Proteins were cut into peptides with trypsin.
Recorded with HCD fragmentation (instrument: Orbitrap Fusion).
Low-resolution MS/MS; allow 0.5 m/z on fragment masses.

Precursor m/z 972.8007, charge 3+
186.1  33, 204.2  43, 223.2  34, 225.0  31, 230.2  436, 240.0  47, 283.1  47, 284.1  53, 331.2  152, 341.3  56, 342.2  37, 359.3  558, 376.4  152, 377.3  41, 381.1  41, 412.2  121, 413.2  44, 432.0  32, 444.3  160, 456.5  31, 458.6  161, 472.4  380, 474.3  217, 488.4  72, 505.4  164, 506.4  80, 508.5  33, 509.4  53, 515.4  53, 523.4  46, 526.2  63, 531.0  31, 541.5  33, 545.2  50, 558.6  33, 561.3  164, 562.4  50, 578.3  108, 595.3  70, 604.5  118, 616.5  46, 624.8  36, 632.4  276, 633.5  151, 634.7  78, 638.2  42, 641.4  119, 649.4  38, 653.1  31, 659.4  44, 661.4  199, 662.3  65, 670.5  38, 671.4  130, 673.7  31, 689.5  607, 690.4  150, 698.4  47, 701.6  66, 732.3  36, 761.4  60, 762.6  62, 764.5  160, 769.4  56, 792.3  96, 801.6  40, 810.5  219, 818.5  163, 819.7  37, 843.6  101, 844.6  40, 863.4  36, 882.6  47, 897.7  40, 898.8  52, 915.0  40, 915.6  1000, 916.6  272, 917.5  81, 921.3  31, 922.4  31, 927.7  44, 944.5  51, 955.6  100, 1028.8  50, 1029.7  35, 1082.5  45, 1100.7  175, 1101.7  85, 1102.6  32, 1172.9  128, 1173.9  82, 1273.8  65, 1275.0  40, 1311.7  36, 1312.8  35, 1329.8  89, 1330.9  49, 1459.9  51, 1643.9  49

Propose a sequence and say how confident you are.
[TMT6plex]-EDSQPGEQNDQGETGSLPGQQEK[TMT6plex]
Confidence in the match: 99%

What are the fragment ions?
{"376.4": "y1", "505.4": "y2", "633.5": "y3", "818.5": "y5", "915.6": "y6", "458.6": "y6 2+", "1172.9": "y9", "1273.8": "y10", "1459.9": "y12", "359.3": "b1", "474.3": "b2", "561.3": "b3", "689.5": "b4", "843.6": "b6", "1100.7": "b8", "1329.8": "b10", "1643.9": "b13", "488.4": "y2-NH3", "671.4": "b4-H2O", "769.4": "b5-NH3", "955.6": "b7-NH3", "1311.7": "b10-H2O", "661.4": "a4", "377.3": "y1 iso1", "562.4": "b3 iso1", "634.7": "y3 iso1", "690.4": "b4 iso1", "819.7": "y5 iso1", "844.6": "b6 iso1", "916.6": "y6 iso1", "1101.7": "b8 iso1", "1173.9": "y9 iso1", "1312.8": "b10-H2O iso1", "1330.9": "b10 iso1"}

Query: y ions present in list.
y1, y2, y3, y5, y6, y9, y10 and y12.